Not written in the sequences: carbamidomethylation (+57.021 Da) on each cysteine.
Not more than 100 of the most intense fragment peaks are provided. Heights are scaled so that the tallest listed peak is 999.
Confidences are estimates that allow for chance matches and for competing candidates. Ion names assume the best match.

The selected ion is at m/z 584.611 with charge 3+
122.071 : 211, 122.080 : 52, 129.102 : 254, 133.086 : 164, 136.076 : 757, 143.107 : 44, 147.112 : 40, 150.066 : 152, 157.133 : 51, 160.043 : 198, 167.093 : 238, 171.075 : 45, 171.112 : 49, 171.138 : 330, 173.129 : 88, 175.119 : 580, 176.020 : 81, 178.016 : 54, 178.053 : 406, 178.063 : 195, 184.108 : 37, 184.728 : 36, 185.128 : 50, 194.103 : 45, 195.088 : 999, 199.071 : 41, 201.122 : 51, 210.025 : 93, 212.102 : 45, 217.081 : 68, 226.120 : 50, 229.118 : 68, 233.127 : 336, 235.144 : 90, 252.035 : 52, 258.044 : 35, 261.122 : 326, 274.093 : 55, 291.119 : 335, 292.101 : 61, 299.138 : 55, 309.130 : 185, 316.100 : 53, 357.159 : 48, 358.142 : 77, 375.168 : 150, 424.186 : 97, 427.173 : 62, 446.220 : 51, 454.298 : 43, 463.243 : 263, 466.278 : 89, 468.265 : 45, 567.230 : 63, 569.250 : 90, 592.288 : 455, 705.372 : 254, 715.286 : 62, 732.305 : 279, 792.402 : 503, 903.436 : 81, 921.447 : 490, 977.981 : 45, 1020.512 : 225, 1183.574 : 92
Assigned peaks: y1 +R = 175.119, y3 +CK = 463.243, y4 +E = 592.288, y5 +I = 705.372, y6 +S = 792.402, y7 +E = 921.447, y8 +V = 1020.512, y9 +Y = 1183.574, b2 +GH = 195.088, b3 +N = 309.130, b5 +PY = 569.250, b6 +Y = 732.305, y3-NH3 = 446.220, y7-H2O = 903.436, b3-H2O = 291.119, b3-NH3 = 292.101, b6-NH3 = 715.286, b6-NH3++ = 358.142, a2 = 167.093, int SI-CO = 173.129, int NP-CO = 184.108, int ES-H2O = 199.071, int SI = 201.122, int NP = 212.102, int ES = 217.081, int VE = 229.118, int PY-CO = 233.127, int PY = 261.122, int NPY = 375.168, int PYY = 424.186, Imm-Y = 136.076
Possible sequences:
#1 GHNPYYVESIECKR (99%)
Mods: only the fixed ones
Formula: C76H114N22O24S
Explained intensity: 69%
Stretches of unproven order: G1-H2, P4-Y5, C12-K13

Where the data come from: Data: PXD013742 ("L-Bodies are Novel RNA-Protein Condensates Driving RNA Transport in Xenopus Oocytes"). organism=Xenopus laevis. Recorded for this sample: material: oocyte lysate, cross-linked, size-exclusion void-volume fractions; time: stage II oocyte. The protease used was trypsin. The data come from Q Exactive.